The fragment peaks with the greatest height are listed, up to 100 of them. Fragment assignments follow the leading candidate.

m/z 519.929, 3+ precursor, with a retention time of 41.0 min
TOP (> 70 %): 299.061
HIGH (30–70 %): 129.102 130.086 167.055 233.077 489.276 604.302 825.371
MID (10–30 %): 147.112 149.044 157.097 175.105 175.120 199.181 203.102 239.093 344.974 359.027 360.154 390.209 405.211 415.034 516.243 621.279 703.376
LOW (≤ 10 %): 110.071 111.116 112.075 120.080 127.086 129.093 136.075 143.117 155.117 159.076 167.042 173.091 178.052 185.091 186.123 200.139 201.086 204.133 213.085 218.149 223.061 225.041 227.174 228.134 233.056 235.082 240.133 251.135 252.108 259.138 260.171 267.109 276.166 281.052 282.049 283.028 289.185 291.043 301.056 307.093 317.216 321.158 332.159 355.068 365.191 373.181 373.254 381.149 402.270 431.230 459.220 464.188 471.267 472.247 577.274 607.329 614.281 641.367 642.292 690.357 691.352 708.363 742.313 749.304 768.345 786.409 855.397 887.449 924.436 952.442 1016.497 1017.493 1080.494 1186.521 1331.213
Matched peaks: {"y5": 604.302, "y4": 489.276, "y6": 703.376, "a2": 199.181, "y3": 390.209, "y1": 175.120, "imm(H)": 110.071, "b6": 708.363, "b2": 227.174, "y8-CH4SO": 887.449, "y3-NH3": 373.181, "b6-H2O": 690.357, "b5": 607.329, "b7": 855.397, "internal NHE": 381.149, "y2-NH3": 259.138, "internal LNH": 365.191, "y4-H2O": 471.267, "y4-NH3": 472.247, "y9-CH4SO 13C": 1017.493, "y9": 1080.494, "y7-CH4SO": 786.409, "y9-CH4SO": 1016.497, "y2": 276.166}
Putative peptide: ILNHETM[Oxidation]VDVNTR
Match probability: 0.99
Monoisotopic mass: 1556.7617 Da | Share of listed intensity explained: 22% | Backbone bonds with an ion: 10 of 12 | Neutral mass: 1556.765 Da

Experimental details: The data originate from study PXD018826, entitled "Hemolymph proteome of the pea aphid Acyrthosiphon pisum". The sample derives from Acyrthosiphon pisum. The study asks whether facultative bacterial symbionts of the pea aphid affect phenoloxidase, a key innate immune enzyme, in hemolymph under normal and stressed conditions. For the proteomics part, cell-free hemolymph pooled from adults of one aphid clone was separated on 2D gels and major spots were identified by LC-MS/MS. Sample conditions: strain: LL01; material: hemolymph; extract: hemolymph supernatant, 2D gel spot, trypsin digest; fraction: 2D gel spot 7. The peptides come from proteins digested with trypsin. The instrument was Q Exactive.